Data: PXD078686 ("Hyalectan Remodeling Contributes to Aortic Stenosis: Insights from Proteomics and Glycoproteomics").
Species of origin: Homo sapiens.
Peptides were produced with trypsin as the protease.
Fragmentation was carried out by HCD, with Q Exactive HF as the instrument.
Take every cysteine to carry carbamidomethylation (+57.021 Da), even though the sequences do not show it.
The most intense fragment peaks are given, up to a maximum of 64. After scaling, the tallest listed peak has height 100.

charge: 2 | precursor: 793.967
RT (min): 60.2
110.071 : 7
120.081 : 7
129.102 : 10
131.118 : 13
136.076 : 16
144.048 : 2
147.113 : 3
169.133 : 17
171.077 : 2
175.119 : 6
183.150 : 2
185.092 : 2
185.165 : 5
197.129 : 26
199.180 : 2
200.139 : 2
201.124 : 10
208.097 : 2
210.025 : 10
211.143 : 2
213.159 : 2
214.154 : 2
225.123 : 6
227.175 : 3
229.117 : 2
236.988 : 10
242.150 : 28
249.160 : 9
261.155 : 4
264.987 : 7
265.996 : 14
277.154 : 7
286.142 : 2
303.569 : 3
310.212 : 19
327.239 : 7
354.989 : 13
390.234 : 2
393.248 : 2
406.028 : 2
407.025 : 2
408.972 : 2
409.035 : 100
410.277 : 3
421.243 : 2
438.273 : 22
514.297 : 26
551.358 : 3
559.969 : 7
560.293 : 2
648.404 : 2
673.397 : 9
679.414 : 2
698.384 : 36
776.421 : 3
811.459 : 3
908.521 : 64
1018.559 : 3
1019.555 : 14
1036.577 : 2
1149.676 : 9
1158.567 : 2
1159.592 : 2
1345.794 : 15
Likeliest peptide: LQPVLQPLPSPGVGGK
Confidence: confident, 99%
PTMs: none
Backbone bonds with an ion: 9 of 15
From protein: Collagen alpha-3(VI) chain (COL6A3, P12111)
Species: Homo sapiens
Observed mass: 1585.919 Da
Identified fragments:
129.10: y1-H2O+
147.11: y1+
169.13: int. PV-CO
183.15: int. PL-CO
185.09: int. PS
185.17: int. VL-CO
197.13: int. PV
211.14: int. PL
213.16: int. VL
214.15: a2+
225.12: b2-NH3+
242.15: b2+
261.16: y3+
310.21: int. PVL
410.28: a4+
421.24: b4-NH3+
438.27: b4+
514.30: y6+
551.36: b5+
648.40: int. PVLQPL
673.40: y14++
679.41: b6+
698.38: y8+
811.46: y9+
908.52: y10+
1018.56: y11-H2O+
1019.56: y11-NH3+
1036.58: y11+
1149.68: y12+
1345.79: y14+